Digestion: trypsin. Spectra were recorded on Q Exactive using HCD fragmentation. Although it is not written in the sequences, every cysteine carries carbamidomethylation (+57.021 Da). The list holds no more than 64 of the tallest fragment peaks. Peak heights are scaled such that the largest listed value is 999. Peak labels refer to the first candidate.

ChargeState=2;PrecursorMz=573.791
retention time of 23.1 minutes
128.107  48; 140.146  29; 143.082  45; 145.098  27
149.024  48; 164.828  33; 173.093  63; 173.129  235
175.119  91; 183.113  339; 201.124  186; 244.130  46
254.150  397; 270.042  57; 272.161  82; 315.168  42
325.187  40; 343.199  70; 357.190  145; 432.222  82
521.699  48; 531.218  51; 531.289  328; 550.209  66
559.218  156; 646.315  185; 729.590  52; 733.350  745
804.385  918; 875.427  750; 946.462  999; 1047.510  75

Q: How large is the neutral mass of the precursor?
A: By the relation M = (m/z − 1.00728) × 2, M is 1145.567 Da.

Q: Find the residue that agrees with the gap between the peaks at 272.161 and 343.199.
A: Subtraction gives 71.038, which matches the residue mass of alanine (A) (71.037).

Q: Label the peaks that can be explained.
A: 175.12: y1, 432.22: y3, 531.29: y4, 646.32: y5, 733.35: y6, 804.39: y7, 875.43: y8, 946.46: y9, 1047.51: y10, 201.12: b2, 272.16: b3, 343.20: b4, 183.11: b2-18, 254.15: b3-18, 325.19: b4-18, 173.13: a2, 143.08: int. AA, 145.10: int. TA-28, 173.09: int. TA, 244.13: int. TAA, 315.17: int. TAAA

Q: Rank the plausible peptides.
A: VTAAASDVQER - 0.99

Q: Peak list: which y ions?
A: y1, y3, y4, y5, y6, y7, y8, y9 and y10.